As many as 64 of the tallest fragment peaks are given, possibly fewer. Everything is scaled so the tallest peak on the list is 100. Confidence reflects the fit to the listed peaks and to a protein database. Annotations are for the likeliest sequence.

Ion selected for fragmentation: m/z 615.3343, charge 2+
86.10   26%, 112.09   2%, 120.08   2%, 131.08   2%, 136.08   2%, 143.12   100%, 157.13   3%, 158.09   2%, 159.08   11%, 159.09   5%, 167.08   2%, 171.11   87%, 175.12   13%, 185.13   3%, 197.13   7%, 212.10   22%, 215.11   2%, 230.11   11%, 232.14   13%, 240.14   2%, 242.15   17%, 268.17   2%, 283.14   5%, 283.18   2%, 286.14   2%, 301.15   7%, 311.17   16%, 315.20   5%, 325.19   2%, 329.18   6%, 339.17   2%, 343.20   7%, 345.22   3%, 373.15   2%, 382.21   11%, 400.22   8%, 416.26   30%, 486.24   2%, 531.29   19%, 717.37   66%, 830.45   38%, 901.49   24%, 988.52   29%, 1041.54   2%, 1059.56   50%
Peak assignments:
m/z 175.12: y1 +R
m/z 232.14: y2 +G
m/z 345.22: y3 +I
m/z 416.26: y4 +A
m/z 531.29: y5 +D
m/z 717.37: y6 +W
m/z 830.45: y7 +I
m/z 901.49: y8 +A
m/z 988.52: y9 +S
m/z 1059.56: y10 +A
m/z 171.11: b2 +AV
m/z 242.15: b3 +A
m/z 329.18: b4 +S
m/z 400.22: b5 +A
m/z 158.09: y1-NH3
m/z 215.11: y2-NH3
m/z 1041.54: y10-H2O
m/z 311.17: b4-H2O
m/z 382.21: b5-H2O
m/z 143.12: a2
m/z 131.08: internal-AS-CO
m/z 157.13: internal-AI-CO
m/z 159.08: internal-AS
m/z 185.13: internal-AI
m/z 212.10: internal-ASA-H2O
m/z 230.11: internal-ASA
m/z 343.20: internal-ASAI
m/z 373.15: internal-WDA
m/z 86.10: L/I immonium
m/z 112.09: R-NH3 immonium
m/z 159.09: W immonium
First choice: AVASAIWDAIGR
Reliability: very strong, 99%
Molecular formula: C55H88N16O16
Theoretical neutral mass: 1228.6564 Da
Mass error: -1.9 ppm
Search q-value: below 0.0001
Observed mass: 1228.654 Da
Order not shown by the fragments: A1-V2

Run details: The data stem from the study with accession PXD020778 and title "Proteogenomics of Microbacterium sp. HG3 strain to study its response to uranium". Organism(s): Microbacterium sp. Recorded for this sample: strain: HG3. The sample was digested using trypsin. MS instrument: Q Exactive HF.